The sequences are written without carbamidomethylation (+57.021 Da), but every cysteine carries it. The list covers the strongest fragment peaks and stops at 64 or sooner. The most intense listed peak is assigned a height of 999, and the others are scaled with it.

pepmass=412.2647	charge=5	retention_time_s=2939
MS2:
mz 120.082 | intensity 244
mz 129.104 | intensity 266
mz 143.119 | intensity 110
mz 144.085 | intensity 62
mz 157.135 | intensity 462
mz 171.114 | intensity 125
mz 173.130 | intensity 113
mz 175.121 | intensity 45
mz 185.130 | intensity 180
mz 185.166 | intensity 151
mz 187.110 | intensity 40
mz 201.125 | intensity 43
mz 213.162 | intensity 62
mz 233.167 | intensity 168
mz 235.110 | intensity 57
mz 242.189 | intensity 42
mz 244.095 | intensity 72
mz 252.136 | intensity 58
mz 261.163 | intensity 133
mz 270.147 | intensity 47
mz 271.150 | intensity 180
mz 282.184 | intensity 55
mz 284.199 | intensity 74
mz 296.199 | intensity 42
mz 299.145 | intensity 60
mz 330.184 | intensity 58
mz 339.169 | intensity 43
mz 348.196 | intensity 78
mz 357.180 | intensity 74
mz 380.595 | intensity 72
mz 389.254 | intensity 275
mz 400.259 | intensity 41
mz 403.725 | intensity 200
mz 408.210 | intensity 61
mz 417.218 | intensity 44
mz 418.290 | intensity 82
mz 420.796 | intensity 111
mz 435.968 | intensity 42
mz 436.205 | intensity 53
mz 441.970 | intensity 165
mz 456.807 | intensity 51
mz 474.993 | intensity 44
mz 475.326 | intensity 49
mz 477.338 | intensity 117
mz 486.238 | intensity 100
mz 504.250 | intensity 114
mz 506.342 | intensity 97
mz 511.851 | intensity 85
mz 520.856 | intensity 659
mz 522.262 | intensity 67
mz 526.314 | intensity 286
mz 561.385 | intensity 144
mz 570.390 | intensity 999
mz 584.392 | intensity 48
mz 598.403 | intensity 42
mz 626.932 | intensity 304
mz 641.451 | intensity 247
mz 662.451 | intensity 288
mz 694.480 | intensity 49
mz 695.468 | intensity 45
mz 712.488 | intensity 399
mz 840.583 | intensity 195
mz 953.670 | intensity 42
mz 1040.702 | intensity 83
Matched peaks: 641.45 -> y5, 712.49 -> y6, 840.58 -> y7, 420.80 -> y7++, 953.67 -> y8, 477.34 -> y8++, 1040.70 -> y9, 520.86 -> y9++, 570.39 -> y10++, 380.60 -> y10+++, 626.93 -> y11++, 418.29 -> y11+++, 662.45 -> y12++, 441.97 -> y12+++, 474.99 -> y13+++, 261.16 -> b2, 348.20 -> b3, 522.26 -> b5, 129.10 -> y1-H2O, 242.19 -> y2-H2O, 695.47 -> y6-NH3, 511.85 -> y9-H2O++, 561.39 -> y10-H2O++, 330.18 -> b3-H2O, 417.22 -> b4-H2O, 504.25 -> b5-H2O, 233.17 -> a2, 143.12 -> int(VA-CO), 157.14 -> int(AI-CO), 171.11 -> int(VA), 173.13 -> int(SL-CO), 185.13 -> int(AI), 185.17 -> int(LV-CO), 187.11 -> int(VS), 201.13 -> int(SL), 213.16 -> int(LV), 235.11 -> int(FS), 284.20 -> int(LVA), 400.26 -> int(SLKA), 120.08 -> immonium F, 475.33 -> y13+++ M+1
First choice: LFSSSLVAIVSLKAPRKLK
Assignment confidence: confident
Molecular formula: C96H169N25O24
Share of listed intensity explained: 77%
Order not shown by the fragments: L1-F2, P15-K19

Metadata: Biological source: Homo sapiens. Proteolysis: trypsin. Fragmented by HCD.